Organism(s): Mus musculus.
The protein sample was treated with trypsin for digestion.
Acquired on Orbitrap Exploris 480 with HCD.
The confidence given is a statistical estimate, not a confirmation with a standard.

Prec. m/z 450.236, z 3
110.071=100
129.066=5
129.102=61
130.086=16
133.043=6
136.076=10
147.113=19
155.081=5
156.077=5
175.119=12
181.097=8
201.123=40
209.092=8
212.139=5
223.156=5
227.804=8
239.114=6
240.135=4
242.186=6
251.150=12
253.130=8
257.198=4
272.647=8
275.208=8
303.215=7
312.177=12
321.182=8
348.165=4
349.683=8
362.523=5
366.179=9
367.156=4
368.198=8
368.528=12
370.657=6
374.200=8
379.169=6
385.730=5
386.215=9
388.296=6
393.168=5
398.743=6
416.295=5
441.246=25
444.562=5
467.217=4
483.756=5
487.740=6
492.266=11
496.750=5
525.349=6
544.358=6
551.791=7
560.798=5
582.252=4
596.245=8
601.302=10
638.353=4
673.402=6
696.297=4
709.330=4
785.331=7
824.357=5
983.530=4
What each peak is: 110.07 = H immonium, 129.10 = y1-H2O+, 201.12 = a2+, 147.11 = y1+, 130.09 = y1-NH3+, 251.15 = LH internal, 492.27 = y8++, 366.18 = b3+, 275.21 = y2+, 374.20 = y9+++, 551.79 = y9-H2O++, 242.19 = LK internal, 239.11 = HT internal, 525.35 = y4+, 388.30 = y3+, 223.16 = LH-CO internal, 483.76 = y8-NH3++, 444.56 = parent-NH3+++, 824.36 = b7+, 560.80 = y9++, 257.20 = y2-H2O+, 983.53 = y8+, 467.22 = b4+, 348.17 = b3-H2O+, 696.30 = b6+, 582.25 = b5+
Sequence: DLHTDNQHLKK [confident, 99%]
PTMs: none
Formula: C57H93N19O19
Cleavages seen: 9 of 10
Protein match: CDK5 regulatory subunit-associated protein 2 (Cdk5rap2, Q8K389)
Position in protein: 661-671
Organism: Mus musculus